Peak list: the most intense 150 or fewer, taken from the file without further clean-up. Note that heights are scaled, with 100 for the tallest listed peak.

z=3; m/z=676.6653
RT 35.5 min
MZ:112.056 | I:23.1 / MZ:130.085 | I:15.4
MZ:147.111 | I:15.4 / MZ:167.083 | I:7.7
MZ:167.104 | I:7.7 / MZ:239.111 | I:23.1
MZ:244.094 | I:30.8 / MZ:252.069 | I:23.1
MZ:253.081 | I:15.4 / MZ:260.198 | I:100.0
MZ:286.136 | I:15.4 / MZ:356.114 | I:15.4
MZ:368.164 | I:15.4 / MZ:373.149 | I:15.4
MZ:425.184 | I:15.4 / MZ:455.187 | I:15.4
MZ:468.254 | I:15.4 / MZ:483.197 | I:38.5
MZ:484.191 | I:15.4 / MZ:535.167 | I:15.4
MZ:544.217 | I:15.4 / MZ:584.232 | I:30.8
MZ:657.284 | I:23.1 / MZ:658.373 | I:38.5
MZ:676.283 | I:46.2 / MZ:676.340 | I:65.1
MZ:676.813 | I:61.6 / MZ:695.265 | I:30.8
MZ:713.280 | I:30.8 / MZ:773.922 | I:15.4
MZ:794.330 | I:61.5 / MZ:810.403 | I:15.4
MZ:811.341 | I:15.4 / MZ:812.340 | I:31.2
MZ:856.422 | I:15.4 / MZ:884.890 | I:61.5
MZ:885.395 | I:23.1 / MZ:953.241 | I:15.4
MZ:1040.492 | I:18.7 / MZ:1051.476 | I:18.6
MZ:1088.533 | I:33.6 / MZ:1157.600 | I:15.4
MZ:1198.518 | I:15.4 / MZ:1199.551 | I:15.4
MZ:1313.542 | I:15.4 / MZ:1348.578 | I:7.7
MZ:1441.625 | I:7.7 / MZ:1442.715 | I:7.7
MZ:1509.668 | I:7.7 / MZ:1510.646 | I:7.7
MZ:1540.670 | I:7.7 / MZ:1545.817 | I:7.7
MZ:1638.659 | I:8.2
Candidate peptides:
1. DETHETVKEEDQIVDIK, near certain, 99%
Theoretical neutral mass: 2026.9695 Da; Precursor mass error: +2.3 ppm; Intensity explained: 44%; Observed mass: 2026.974 Da
Explained peaks:
* 147.111 = y1 +K
* 260.198 = y2 +I
* 1088.533 = y9
* 1545.817 = y13
* 713.280 = b6
* 812.340 = b7 +V
* 1198.518 = b10 +KEE
* 1313.542 = b11 +D
* 657.284 = b11(2+)
* 1441.625 = b12 +Q
* 884.890 = b15(2+) +IVD
* 130.085 = y1-17
* 695.265 = b6-18
* 794.330 = b7-18
* 1051.476 = b9-18
* 239.111 = int(TH)
* 244.094 = int(DQ)
* 885.395 = b15(2+) iso1

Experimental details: This one is from Arabidopsis thaliana. The sample was digested using trypsin. MS/MS acquired on TripleTOF 5600.